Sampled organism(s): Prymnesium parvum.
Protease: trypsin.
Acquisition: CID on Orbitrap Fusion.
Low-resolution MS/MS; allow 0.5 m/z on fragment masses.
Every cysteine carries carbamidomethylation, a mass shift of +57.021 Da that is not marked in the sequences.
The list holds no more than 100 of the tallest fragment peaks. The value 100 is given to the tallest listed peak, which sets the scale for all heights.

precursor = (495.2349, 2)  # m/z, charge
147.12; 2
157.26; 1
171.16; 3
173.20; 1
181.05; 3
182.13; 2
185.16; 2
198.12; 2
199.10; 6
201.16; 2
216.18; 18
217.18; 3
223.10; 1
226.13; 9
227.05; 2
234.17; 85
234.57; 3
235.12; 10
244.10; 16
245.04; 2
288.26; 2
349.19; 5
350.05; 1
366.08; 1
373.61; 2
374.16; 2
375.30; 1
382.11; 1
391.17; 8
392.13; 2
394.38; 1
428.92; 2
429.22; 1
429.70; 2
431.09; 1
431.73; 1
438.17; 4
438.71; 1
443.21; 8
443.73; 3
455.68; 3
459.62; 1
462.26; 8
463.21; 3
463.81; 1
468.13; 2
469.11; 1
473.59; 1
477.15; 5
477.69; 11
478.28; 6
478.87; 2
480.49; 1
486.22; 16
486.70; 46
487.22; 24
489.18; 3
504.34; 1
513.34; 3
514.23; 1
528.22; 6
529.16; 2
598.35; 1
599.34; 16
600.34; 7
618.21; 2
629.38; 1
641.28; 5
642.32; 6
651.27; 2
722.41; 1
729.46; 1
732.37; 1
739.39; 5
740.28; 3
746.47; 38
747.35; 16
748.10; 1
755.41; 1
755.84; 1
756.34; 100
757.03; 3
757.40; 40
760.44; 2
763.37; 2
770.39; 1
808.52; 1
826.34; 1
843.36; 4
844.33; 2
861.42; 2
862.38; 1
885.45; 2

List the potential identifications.
NEFHLDSK (99%)

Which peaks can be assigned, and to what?
y2 234.17; y3 349.19; y4 462.26; y5 599.34; y6 746.47; b2 244.10; b3 391.17; b4 528.22; b5 641.28; b6 756.34; b7 843.36; b2-H2O 226.13; b6-NH3 739.39; a2 or y2-H2O 216.18; precursor-H2O 2+ 486.70; precursor-NH3 2+ 487.22; y3 M+1 350.05; b3 M+1 392.13; y4 M+1 463.21; b4 M+1 529.16; y5 M+1 600.34; b6-NH3 M+1 740.28; y6 M+1 747.35; b7 M+1 844.33